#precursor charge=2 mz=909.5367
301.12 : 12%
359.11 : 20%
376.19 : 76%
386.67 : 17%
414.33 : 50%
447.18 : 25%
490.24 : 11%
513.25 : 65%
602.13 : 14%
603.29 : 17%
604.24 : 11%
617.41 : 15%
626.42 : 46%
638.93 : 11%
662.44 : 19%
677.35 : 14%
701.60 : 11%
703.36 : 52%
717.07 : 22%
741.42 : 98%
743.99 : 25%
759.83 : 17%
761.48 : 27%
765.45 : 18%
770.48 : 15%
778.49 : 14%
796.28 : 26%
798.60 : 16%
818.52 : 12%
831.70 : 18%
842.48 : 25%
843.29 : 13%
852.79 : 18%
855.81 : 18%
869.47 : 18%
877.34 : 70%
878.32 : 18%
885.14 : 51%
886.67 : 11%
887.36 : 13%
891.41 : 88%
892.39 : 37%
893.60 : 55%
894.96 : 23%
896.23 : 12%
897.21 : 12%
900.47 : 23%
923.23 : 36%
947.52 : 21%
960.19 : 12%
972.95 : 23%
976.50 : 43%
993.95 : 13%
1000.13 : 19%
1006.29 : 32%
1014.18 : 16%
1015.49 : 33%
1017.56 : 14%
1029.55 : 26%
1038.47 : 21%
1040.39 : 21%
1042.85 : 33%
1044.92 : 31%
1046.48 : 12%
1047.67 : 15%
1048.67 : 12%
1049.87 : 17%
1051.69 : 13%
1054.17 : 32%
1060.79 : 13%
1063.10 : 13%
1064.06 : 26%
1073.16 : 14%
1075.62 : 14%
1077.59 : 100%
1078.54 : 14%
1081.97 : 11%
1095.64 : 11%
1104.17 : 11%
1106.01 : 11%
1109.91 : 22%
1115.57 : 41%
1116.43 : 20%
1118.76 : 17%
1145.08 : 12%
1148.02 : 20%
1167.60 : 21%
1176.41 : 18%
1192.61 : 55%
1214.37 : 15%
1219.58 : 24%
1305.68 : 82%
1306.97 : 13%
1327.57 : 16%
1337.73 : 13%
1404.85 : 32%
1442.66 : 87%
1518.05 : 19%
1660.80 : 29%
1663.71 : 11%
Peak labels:
y8	1077.59
b5	741.42
b12	1442.66
y10	1305.68
y1	376.19
b3	513.25
y9	1192.61
y4	703.36
b2	414.33
b4	626.42
y7	976.50
b9	1115.57
y11	1404.85
b6	842.48
p-18(2+)	900.47
b9 iso1	1116.43
y8 iso1	1078.54
b6 iso1	843.29
y5	818.52
b1	301.12
First choice: [+229.1629]-AIVLDTASDVLDK[+229.1629]
Confidence: 99%
Mods: a TMT 6/10/11-plex tag on the N-terminus and a TMT 6/10/11-plex tag on K13
Precursor error: +2.0 ppm
Backbone bonds with an ion: 9 of 12
Observed mass: 1817.059 Da
Termini: one end was not made by the enzyme
Residues whose order the peaks leave open: A7-S8, V10-D12

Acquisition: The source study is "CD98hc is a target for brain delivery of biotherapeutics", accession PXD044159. The sample was obtained from Homo sapiens. Proteolytic enzyme: trypsin. The instrument was Orbitrap Fusion, and the fragmentation method was CID. Low-resolution MS/MS; allow 0.5 m/z on fragment masses.